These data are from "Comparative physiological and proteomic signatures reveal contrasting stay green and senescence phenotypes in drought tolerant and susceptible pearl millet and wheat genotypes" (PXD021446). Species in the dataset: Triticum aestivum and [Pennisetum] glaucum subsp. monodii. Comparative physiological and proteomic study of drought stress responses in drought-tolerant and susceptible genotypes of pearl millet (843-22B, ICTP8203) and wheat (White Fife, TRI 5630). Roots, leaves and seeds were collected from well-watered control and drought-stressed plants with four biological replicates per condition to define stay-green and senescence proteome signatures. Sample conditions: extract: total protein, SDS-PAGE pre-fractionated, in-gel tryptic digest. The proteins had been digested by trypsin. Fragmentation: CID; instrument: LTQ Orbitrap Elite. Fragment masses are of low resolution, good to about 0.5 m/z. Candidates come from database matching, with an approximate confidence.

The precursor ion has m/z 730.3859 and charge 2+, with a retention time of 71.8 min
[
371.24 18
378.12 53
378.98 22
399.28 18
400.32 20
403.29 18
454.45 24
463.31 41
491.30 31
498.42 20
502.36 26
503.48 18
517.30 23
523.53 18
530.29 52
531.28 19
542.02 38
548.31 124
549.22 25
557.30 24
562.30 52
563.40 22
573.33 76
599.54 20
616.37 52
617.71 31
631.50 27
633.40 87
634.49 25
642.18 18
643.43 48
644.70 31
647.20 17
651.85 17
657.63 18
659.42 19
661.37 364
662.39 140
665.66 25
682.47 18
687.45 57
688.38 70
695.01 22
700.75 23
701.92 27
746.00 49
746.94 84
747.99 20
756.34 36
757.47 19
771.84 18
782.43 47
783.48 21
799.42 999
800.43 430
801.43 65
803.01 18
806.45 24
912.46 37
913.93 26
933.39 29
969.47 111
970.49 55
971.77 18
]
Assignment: YVDIGIPANNK[+43.0058]GR
Estimated confidence: 85%
Mods: carbamylation on K11; Theoretical neutral mass: 1458.7579 Da; Mass error: -0.5 ppm; Cleavages seen: 5 of 12; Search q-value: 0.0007; Neutral mass: 1458.757 Da; Order not shown by the fragments: Y1-D3, P7-N9, N10-R13
Fragment annotation:
799.42 y7
800.43 y7+i
661.37 b6
662.39 b6+i
548.31 b5
969.47 y9
633.40 a6
970.49 y9+i
378.12 b3
530.29 b5-H2O
782.43 y7-NH3
463.31 a4
912.46 y8
491.30 b4
549.22 b5+i
517.30 y4
783.48 y7-NH3+i
531.28 b5-H2O+i